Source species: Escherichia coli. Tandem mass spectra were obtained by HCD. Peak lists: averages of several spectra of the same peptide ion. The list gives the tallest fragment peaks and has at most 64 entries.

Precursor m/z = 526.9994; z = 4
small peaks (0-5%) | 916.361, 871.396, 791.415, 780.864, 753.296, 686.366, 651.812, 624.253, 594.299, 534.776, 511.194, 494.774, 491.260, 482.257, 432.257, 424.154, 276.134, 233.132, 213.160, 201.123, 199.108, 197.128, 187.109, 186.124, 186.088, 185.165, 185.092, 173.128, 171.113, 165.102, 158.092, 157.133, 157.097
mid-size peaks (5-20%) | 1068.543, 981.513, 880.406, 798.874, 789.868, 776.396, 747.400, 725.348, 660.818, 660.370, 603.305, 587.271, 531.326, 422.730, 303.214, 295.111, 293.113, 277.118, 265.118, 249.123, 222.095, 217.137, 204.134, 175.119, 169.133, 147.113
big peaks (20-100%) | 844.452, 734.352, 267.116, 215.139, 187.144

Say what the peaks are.
187.144 (a2), 267.116 (MY-28 internal), 844.452 (y7), 215.139 (b2), 734.352 (y12^2), 603.305 (y10^2), 798.874 (y13^2), 175.119 (y1), 880.406 (y14^2), 303.214 (y2), 422.730 (y7^2), 789.868 (y13-18^2), 660.818 (y11^2), 265.118 (YE-28 internal), 1068.543 (y9), 981.513 (y8), 295.111 (MY internal), 747.400 (y6), 293.113 (YE internal), 725.348 (y12-18^2), 249.123 (EF-28 internal), 587.271 (y14^3), 277.118 (EF internal), 531.326 (y4), 660.370 (y5), 594.299 (y10-18^2), 871.396 (y14-18^2), 651.812 (y11-18^2), 424.154 (MYE internal), 197.128 (b2-18), 432.257 (y3), 534.776 (y9^2), 491.260 (y8^2), 482.257 (y8-18^2), 158.092 (y1-17), 157.097 (PS-28 internal), 185.092 (PS internal)

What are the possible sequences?
  TLMYEFN(deam)HSHPSEVEKR, high

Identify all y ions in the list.
y1, y2, y3, y4, y5, y6, y7, y8, y9, y10, y11, y12, y13 and y14.

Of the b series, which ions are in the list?
b2.